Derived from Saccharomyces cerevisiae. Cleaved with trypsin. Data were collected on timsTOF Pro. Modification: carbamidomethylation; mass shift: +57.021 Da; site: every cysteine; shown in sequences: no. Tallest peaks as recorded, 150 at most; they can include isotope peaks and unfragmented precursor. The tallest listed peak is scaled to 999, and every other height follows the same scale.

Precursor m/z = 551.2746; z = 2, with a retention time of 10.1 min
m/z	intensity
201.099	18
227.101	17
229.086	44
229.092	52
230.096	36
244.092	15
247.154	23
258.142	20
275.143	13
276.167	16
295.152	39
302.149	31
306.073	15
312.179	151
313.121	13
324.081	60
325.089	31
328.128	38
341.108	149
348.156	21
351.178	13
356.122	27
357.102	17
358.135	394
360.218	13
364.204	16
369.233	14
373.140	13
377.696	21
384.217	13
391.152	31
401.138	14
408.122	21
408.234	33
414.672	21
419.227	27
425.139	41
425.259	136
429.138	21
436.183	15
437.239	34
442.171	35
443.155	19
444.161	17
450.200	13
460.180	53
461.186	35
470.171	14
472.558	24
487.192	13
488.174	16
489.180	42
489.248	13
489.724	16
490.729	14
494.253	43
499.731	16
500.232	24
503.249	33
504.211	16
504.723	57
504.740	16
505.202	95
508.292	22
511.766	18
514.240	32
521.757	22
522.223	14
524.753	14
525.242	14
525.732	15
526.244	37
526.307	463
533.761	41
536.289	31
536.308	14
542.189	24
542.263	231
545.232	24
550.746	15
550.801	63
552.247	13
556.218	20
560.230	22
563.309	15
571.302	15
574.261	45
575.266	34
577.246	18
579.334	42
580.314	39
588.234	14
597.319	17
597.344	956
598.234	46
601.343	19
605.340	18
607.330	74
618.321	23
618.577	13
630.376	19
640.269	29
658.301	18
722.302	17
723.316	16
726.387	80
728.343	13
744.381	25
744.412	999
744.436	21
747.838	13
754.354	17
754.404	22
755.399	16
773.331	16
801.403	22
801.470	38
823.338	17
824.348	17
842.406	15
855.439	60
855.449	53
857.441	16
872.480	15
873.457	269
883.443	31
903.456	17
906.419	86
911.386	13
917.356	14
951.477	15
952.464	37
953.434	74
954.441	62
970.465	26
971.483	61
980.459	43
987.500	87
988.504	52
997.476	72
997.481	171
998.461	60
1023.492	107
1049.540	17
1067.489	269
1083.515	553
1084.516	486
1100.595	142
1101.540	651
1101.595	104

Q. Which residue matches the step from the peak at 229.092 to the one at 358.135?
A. Gap of 129.043 observed, consistent with residue mass 129.043 for glutamate (E).

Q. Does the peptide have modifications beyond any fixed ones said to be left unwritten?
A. None.

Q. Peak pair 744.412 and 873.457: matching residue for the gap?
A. The step is 129.045; glutamate (E) has residue mass 129.043 and matches it.

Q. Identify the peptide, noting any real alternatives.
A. NNEFATLHR
Reliability: confident

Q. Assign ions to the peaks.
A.
| m/z | ion |
|---|---|
| 201.099 | a2+ |
| 229.092 | b2+ |
| 244.092 | NE internal |
| 295.152 | y2-NH3+ |
| 312.179 | y2+ |
| 341.108 | b3-NH3+ |
| 348.156 | EFA internal |
| 358.135 | b3+ |
| 408.234 | y3-NH3+ |
| 425.259 | y3+ |
| 487.192 | b4-H2O+ |
| 488.174 | b4-NH3+ |
| 494.253 | y8++ |
| 505.202 | b4+ |
| 508.292 | y4-H2O+ |
| 526.307 | y4+ |
| 542.263 | p-H2O++ |
| 579.334 | y5-H2O+ |
| 580.314 | y5-NH3+ |
| 597.344 | y5+ |
| 744.412 | y6+ |
| 855.449 | y7-H2O+ |
| 873.457 | y7+ |
| 970.465 | y8-NH3+ |
| 987.500 | y8+ |
| 988.504 | y8+ 13C |
| 1101.540 | p+ |